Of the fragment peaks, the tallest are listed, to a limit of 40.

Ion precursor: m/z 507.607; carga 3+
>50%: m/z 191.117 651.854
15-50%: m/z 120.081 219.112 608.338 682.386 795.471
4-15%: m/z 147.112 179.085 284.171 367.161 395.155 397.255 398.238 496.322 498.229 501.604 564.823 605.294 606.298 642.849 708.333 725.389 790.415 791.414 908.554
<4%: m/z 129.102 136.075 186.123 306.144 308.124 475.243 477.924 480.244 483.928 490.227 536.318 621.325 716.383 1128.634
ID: AFSSGYLLGEVLHK - high, 99%
PTMs: none
Formula: C71H109N17O20
Theoretical neutral mass: 1519.8035 Da
Explained intensity: 83%
Bond coverage: 11 of 13
Measured neutral mass: 1519.799 Da
Stretches of unproven order: G5-Y6, G9-E10
Ions assigned:
mz,ion
120.081,Imm-F
129.102,y1-H2O
136.075,Imm-Y
147.112,y1
191.117,a2
219.112,b2
284.171,y2
306.144,b3
308.124,int. SGY
395.155,int. SSGY
397.255,y3
398.238,y7²⁺
483.928,y13³⁺
496.322,y4
501.604,p-H2O³⁺
564.823,y10²⁺
608.338,y11²⁺
642.849,y12-H2O²⁺
651.854,y12²⁺
682.386,y6
708.333,b7-H2O
716.383,y13-H2O²⁺
725.389,y13²⁺
795.471,y7
908.554,y8
1128.634,y10

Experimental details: Conditions of this sample: run type: standard. The fragmentation method was HCD. Material: synthetic peptides.